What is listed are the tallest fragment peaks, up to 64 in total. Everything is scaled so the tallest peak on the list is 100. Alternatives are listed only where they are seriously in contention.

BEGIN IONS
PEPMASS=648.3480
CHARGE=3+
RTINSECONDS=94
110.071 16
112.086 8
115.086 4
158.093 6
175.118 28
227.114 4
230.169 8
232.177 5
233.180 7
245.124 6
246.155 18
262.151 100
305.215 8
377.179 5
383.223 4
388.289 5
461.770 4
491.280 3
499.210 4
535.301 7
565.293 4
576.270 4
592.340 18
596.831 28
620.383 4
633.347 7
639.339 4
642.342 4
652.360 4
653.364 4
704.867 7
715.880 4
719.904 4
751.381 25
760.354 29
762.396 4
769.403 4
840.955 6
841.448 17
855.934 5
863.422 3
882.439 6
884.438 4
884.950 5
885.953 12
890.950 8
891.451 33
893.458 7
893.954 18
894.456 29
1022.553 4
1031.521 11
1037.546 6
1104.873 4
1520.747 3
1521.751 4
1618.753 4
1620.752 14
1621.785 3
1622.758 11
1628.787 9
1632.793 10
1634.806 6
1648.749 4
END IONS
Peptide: [+304.2071]-TETDK[+304.2071]PSAQDSR, probability 99%
Modified residues: a TMTpro tag on the N-terminus and a TMTpro tag on K5 | Calculated mass: 1942.0253 Da | Mass error: -1.6 ppm | Intensity explained: 49% | Bond coverage: 8 of 11 | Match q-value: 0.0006 | Source protein: Zinc transporter ZIP12 (SLC39A12, Q504Y0) | Species: Homo sapiens | Precursor neutral mass: 1942.022 Da | Cleavage: one end was not made by the enzyme
Fragment annotation: y1 175.118, y2 262.151, y3 377.179, y5 576.270, y7 760.354, y8++ 596.831, y10++ 704.867, b2 535.301, b4 751.381, b5++ 592.340, b8++ 719.904, b10++ 841.448, b11++ 884.950, y1-NH3 158.093, y2-NH3 245.124, y11-NH3 1520.747, prec-H2O+++ 642.342, internal PSAQD 499.210, immonium R-NH3 112.086, whole tag 305.215, y11-NH3 M+1 1521.751

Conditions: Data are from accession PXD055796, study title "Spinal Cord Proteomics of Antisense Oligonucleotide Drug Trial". Sample from Homo sapiens. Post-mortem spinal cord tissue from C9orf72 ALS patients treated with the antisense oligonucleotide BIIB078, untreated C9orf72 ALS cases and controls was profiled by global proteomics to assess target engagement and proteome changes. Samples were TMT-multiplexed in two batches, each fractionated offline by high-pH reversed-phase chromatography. Digestion enzyme: trypsin. Peptides were fragmented with HCD and the spectra were recorded on Orbitrap Astral.